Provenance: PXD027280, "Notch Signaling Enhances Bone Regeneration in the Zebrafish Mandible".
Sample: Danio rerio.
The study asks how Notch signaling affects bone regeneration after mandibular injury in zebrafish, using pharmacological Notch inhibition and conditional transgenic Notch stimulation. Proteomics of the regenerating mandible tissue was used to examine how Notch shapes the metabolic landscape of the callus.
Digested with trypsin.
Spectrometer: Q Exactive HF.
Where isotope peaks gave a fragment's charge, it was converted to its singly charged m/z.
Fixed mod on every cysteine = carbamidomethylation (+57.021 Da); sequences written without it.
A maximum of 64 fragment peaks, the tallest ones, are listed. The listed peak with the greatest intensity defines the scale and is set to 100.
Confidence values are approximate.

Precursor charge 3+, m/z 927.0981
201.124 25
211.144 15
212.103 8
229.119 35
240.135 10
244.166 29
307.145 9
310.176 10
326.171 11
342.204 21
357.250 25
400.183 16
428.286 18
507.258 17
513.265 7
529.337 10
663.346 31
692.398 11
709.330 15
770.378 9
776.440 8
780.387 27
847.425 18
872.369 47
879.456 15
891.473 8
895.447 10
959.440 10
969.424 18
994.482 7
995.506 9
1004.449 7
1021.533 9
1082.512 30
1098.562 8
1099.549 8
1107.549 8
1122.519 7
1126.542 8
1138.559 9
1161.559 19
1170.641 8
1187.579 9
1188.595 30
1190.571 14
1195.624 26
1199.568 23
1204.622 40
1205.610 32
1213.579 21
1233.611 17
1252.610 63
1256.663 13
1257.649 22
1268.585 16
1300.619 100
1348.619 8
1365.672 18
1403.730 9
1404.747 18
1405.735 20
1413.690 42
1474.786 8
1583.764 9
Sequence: unidentified